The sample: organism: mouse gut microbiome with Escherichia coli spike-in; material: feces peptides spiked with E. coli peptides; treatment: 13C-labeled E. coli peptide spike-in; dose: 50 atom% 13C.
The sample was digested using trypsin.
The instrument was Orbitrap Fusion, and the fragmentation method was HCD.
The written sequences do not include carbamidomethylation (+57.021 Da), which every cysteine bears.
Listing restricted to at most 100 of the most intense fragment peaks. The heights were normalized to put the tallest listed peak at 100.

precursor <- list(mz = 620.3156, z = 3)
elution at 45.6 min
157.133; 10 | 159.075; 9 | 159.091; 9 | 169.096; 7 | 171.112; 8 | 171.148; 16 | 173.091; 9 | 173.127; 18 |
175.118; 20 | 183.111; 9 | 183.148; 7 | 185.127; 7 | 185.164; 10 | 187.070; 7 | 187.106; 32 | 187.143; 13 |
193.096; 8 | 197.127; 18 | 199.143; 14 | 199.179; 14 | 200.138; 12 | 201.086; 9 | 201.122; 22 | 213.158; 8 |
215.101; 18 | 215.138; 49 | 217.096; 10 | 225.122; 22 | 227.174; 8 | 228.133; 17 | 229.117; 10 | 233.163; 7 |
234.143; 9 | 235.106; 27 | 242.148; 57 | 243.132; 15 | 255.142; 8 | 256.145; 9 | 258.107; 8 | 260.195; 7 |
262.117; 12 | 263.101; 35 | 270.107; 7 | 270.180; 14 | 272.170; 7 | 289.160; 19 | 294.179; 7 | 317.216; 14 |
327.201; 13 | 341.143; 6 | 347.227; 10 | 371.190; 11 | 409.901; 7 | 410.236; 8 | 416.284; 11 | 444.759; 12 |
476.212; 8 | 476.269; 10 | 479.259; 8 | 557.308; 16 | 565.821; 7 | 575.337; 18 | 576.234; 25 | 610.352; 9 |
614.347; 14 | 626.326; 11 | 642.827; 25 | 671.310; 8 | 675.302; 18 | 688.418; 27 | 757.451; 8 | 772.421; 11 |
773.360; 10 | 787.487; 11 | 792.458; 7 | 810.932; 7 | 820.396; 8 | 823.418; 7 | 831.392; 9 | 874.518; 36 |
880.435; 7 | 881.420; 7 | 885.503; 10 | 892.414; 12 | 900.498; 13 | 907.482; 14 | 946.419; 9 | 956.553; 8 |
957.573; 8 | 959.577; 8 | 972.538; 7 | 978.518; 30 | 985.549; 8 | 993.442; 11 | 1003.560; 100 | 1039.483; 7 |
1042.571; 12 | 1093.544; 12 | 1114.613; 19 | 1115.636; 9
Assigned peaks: y1 +R (175.118) | y2 +N (289.160) | y5 +GDD (576.234) | y6 +V (675.302) | y8 +GV (831.392) | y9 +D (946.419) | y12++ +PIK (642.827) | y16++ (880.435) | b2 +VD (215.101) | b4 +FN (476.212) | a2 (187.106)
Proposed sequence: VDFNVPIKDGVVGDDNR
Confidence: very likely
Precursor error: +1.5 ppm
Intensity explained: 14%
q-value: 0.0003
Residues whose order the peaks leave open: F3-N4, P6-K8, G10-V11, G13-D15